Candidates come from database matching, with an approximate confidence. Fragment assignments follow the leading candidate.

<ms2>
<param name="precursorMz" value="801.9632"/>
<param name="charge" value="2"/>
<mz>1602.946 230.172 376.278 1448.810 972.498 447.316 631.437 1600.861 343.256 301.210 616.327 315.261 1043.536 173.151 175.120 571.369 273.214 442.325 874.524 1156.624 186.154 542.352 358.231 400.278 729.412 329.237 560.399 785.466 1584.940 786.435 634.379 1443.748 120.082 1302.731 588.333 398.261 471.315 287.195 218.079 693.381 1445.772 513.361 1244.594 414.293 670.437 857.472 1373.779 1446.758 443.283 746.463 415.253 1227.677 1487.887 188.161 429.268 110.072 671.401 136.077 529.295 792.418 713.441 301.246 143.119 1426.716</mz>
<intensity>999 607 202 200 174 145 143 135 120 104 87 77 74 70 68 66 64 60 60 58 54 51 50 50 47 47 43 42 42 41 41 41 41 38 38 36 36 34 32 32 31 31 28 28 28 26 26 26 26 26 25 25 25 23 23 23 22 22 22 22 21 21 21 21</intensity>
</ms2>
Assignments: 230.172 -> cleaved tag, 273.214 -> a1, 301.210 -> b1, 358.231 -> b2, 376.278 -> y1, 415.253 -> b3, 447.316 -> y2, 529.295 -> b5, 560.399 -> y3, 588.333 -> a6, 616.327 -> b6, 631.437 -> y4, 729.412 -> b7, 746.463 -> y5, 786.435 -> b8, 857.472 -> b9, 874.524 -> y7, 972.498 -> b10, 1043.536 -> b11, 1156.624 -> b12, 1302.731 -> y13
Possible sequences:
1) [+229.1629]-AGGGGSIGADAIAK[+229.1629]	secure, 99%
Modifications: a TMT 6/10/11-plex tag on the N-terminus and a TMT 6/10/11-plex tag on K14
Molecular formula: C63[13C]8H121N17[15N]2O22
Monoisotopic mass: 1601.9143 Da
Error: -1.5 ppm
From protein: Probable extra-cytoplasmic solute receptor (H16_A0592, Q0KE31)
Location: 66-79
Order taken from the database: none

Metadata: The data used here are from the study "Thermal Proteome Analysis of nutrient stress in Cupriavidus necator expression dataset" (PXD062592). Biological source: Cupriavidus necator H16. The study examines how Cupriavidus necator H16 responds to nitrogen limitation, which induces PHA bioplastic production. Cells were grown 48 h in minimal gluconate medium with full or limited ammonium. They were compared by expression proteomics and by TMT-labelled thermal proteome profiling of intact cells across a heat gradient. Sample conditions: strain: H16; material: cells. The digesting enzyme was trypsin. Data acquired on Q Exactive. The software merged each recognised isotope cluster into one peak at charge 1.